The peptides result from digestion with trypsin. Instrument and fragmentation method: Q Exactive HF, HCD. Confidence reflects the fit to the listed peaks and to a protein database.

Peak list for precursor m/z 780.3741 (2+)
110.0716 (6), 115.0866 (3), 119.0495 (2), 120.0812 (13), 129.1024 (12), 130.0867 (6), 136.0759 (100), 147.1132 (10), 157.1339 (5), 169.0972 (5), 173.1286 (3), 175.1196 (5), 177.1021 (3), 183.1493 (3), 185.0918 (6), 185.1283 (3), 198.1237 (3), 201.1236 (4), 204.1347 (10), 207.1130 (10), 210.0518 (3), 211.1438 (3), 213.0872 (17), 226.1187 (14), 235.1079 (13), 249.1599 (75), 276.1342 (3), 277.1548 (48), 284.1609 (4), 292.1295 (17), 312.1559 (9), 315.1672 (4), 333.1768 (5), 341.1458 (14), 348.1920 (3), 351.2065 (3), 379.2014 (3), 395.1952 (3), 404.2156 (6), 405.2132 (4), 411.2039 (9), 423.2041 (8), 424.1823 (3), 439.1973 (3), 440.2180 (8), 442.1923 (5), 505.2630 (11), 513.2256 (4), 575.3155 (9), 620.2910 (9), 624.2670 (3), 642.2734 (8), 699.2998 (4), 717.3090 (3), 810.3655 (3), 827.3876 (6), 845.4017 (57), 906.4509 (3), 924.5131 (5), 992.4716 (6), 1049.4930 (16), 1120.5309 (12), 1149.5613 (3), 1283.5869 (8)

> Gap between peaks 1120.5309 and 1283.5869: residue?
Observed 163.0560, residue mass 163.0633, matched to tyrosine (Y).

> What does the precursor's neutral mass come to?
1558.734 Da, calculated as (m/z − 1.00728) × 2.

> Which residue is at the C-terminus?
K (lysine).

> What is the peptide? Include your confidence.
1. YLYAGFPQDTAEGK (0.99)

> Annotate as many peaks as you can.
147.1132 [y(1)], 204.1347 [y(2)], 333.1768 [y(3)], 404.2156 [y(4)], 505.2630 [y(5)], 620.2910 [y(6)], 845.4017 [y(8)], 423.2041 [y(8) 2+], 992.4716 [y(9)], 1049.4930 [y(10)], 1120.5309 [y(11)], 1283.5869 [y(12)], 277.1548 [b(2)], 440.2180 [b(3)], 129.1024 [y(1)-H2O], 130.0867 [y(1)-NH3], 315.1672 [y(3)-H2O], 827.3876 [y(8)-H2O], 249.1599 [a(2)], 198.1237 [int(PQ-CO)], 207.1130 [int(YA-CO)], 226.1187 [int(PQ)], 235.1079 [int(YA)], 276.1342 [int(AGF)], 292.1295 [int(YAG)], 341.1458 [int(PQD)], 348.1920 [int(LYA)], 405.2132 [int(LYAG)], 439.1973 [int(YAGF)], 442.1923 [int(PQDT)], 642.2734 [int(PQDTAE)], 120.0812 [F immonium], 136.0759 [Y immonium]

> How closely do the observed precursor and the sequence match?
Error +2.1 ppm vs. calculated m/z 780.3725.